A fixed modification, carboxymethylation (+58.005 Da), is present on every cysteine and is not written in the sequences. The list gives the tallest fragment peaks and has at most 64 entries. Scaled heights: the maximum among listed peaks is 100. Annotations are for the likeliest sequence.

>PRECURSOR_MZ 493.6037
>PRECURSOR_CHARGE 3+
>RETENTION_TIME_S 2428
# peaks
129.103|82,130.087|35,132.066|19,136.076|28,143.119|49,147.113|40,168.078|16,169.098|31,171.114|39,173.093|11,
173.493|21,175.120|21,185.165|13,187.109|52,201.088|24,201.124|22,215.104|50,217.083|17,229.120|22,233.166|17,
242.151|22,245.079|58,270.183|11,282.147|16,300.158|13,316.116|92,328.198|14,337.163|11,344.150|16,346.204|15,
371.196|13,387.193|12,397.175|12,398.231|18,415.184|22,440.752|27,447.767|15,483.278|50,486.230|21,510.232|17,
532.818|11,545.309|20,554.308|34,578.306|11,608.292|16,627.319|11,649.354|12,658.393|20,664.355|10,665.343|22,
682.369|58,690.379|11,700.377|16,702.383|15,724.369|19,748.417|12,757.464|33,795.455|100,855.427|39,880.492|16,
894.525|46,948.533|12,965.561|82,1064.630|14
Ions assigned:
147.113 → y1 +K
554.308 → y5
682.369 → y6 +Q
795.455 → y7 +L
398.231 → y7^2+
894.525 → y8 +V
447.767 → y8^2+
965.561 → y9 +A
483.278 → y9^2+
1064.630 → y10 +V
532.818 → y10^2+
690.379 → y13^2+ +DEA
215.104 → b2 +VD
344.150 → b3 +E
415.184 → b4 +A
129.103 → y1-18
130.087 → y1-17
201.124 → y2-17
328.198 → y3-18
665.343 → y6-17
948.533 → y9-17
397.175 → b4-18
187.109 → a2
387.193 → a4
143.119 → int(AV-28)
171.114 → int(AV)
173.093 → int(EA-28)
201.088 → int(EA)
217.083 → int(DE-28)
242.151 → int(LQ)
245.079 → int(DE)
270.183 → int(VAV)
282.147 → int(EAV-18)
300.158 → int(EAV)
316.116 → int(DEA)
337.163 → int(QAH)
371.196 → int(EAVA)
Peptide matches:
1. VDEAVAVLQAHQAK, secure
Modifications: none; Elemental formula: C64H107N19O21; Calculated mass: 1477.7889 Da; Bonds covered: 10 of 13; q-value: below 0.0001; From protein: Polyadenylate-binding protein 1 (Pabpc1, P29341); Location: 607-620; Protein's organism: Mus musculus; Neutral mass: 1477.789 Da

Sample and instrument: Derived from Mus musculus. Conditions of this sample: material: CD4+ T cells. Proteins were proteolysed with trypsin. The mass spectrometer used for acquisition was Orbitrap Fusion.